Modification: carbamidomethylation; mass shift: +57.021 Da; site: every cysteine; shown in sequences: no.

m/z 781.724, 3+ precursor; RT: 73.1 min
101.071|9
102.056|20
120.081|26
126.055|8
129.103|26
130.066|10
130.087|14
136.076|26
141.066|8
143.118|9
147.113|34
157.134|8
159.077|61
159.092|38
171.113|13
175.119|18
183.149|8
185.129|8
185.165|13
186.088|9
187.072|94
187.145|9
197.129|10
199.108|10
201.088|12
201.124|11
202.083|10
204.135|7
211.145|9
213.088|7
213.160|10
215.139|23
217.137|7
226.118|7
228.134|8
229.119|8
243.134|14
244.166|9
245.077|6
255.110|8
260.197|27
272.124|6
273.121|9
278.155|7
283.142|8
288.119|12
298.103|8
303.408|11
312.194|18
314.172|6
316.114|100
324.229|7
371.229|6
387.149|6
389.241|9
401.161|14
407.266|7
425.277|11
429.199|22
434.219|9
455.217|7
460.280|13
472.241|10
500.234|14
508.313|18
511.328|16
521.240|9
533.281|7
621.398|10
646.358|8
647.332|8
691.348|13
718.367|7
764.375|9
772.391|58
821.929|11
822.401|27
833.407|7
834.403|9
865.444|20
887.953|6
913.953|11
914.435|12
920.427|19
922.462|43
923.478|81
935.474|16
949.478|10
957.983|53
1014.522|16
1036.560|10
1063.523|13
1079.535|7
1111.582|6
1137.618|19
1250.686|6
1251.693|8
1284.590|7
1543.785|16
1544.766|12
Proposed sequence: DAELANSVPEGDRETLWAELK
How sure: 99%
Close rivals: none found
Mods: none
Chemical formula: C101H159N27O37
Theoretical neutral mass: 2342.1390 Da
Explained intensity: 55%
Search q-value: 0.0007
From protein: Trehalase (Treh, Q9JLT2)
Organism: Mus musculus
Peak annotations:
  147.113 y1
  260.197 y2
  389.241 y3
  460.280 y4
  646.358 y5
  1543.785 y13
  772.391 y13^2
  821.929 y14^2
  865.444 y15^2
  922.462 y16^2
  957.983 y17^2
  1014.522 y18^2
  187.072 b2
  316.114 b3
  429.199 b4
  500.234 b5
  129.103 y1-18
  130.087 y1-17
  371.229 y3-18
  913.953 y16-17^2
  949.478 y17-17^2
  298.103 b3-18
  159.077 a2
  288.119 a3
  472.241 a5
  157.134 internal LA-28
  185.129 internal LA
  186.088 internal AN
  187.145 internal TL-28
  197.129 internal VP
  201.088 internal AE
  202.083 internal NS
  215.139 internal TL
  243.134 internal EL
  255.110 internal ANS-18
  273.121 internal ANS
  314.172 internal AEL
  102.056 imm. E
  159.092 imm. W
Probable co-eluting peptide: GSWGTVCDDSWGISDANVVCR, charge 3, m/z 781.01; its peaks: y1 175.119, y3 434.219, y5 647.332, y6 718.367, y8 920.427

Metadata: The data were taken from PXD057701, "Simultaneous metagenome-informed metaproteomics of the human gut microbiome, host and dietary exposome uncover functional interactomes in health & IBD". Organisms in this study: Homo sapiens and Mus musculus. The protease here was trypsin. The method of fragmentation was HCD.